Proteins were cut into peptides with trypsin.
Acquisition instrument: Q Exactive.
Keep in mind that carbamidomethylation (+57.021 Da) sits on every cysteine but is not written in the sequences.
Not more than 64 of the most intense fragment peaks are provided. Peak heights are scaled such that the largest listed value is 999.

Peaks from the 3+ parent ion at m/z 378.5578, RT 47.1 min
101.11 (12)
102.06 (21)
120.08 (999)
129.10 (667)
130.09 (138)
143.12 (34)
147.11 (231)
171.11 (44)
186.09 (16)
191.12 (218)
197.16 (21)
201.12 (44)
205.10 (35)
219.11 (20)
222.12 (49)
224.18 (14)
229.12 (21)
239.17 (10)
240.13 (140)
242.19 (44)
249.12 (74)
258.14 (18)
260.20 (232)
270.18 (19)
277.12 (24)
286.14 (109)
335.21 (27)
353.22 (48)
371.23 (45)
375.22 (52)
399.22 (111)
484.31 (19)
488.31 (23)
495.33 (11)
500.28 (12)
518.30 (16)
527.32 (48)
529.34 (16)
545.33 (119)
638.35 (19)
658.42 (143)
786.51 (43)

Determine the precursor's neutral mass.
It comes to 1132.652 Da, via (m/z − 1.00728) × 3.

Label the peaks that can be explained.
147.11 y1
260.20 y2
375.22 y3
488.31 y4
545.33 y5
658.42 y6
786.51 y7
219.11 b2
129.10 y1-H2O
130.09 y1-NH3
242.19 y2-H2O
527.32 y5-H2O
191.12 a2
143.12 int(LG-CO)
171.11 int(LG)
201.12 int(LD-CO)
229.12 int(LD)
240.13 int(EK-H2O)
249.12 int(FE-CO)
258.14 int(EK)
277.12 int(FE)
286.14 int(GLD)
353.22 int(EKL-H2O)
371.23 int(EKL)
399.22 int(LGLD)
518.30 int(FEKL)
101.11 imm K
102.06 imm E
120.08 imm F

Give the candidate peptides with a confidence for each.
AFEKLGLDLK [0.99]

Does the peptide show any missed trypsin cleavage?
1 altogether: after K4.